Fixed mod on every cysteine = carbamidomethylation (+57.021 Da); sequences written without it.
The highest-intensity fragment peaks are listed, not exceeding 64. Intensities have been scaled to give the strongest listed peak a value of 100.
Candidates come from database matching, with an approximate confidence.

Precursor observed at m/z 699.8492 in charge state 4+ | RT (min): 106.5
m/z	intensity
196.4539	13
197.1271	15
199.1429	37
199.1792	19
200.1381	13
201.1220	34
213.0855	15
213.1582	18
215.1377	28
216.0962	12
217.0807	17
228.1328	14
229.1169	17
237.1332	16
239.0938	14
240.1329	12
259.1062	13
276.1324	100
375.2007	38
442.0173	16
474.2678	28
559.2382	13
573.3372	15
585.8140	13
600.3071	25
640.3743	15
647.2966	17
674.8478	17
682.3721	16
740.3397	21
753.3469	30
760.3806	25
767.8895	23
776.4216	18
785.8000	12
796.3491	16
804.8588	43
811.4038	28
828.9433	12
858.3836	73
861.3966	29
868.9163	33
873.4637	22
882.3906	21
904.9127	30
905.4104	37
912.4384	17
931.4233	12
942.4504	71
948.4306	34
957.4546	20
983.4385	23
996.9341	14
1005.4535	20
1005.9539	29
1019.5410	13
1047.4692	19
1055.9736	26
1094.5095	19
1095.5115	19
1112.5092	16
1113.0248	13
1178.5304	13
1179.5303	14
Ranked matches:
1. FQVVVLTNSSLEEQQHVGELCHSR - 0.99
Mods: only the fixed ones
Calculated mass: 2795.3661 Da
Intensity explained: 45%
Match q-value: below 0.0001
Protein: E1 ubiquitin-activating enzyme (uba1, A0A671UQN0)
Location: 192-215
Organism: Sparus aurata
Observed mass: 2795.368 Da
Order not fixed by the main ion series: F1-Q2, E13-Q15, G18-L20, C21-R24
Ion assignments: 259.1062 -> b2-NH3 | 276.1324 -> b2 | 375.2007 -> b3 | 474.2678 -> b4 | 559.2382 -> y4 | 573.3372 -> b5 | 740.3397 -> y12++ | 796.3491 -> y13-NH3++ | 804.8588 -> y13++ | 858.3836 -> y7 | 861.3966 -> y14++ | 904.9127 -> y15++ | 905.4104 -> y15++ M+1 | 948.4306 -> y16++ | 957.4546 -> y8 | 996.9341 -> y17-NH3++ | 1005.4535 -> y17++ | 1005.9539 -> y17++ M+1 | 1047.4692 -> y18-NH3++ | 1055.9736 -> y18++ | 1094.5095 -> y9 | 1095.5115 -> y9 M+1 | 1112.5092 -> y19++

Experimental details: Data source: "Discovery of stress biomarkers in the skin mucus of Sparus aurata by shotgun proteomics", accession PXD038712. Organism(s): Sparus aurata. Recorded for this sample: material: skin mucus; treatment: repeated net-handling. The digestion used trypsin. Note that the instrument was Q Exactive.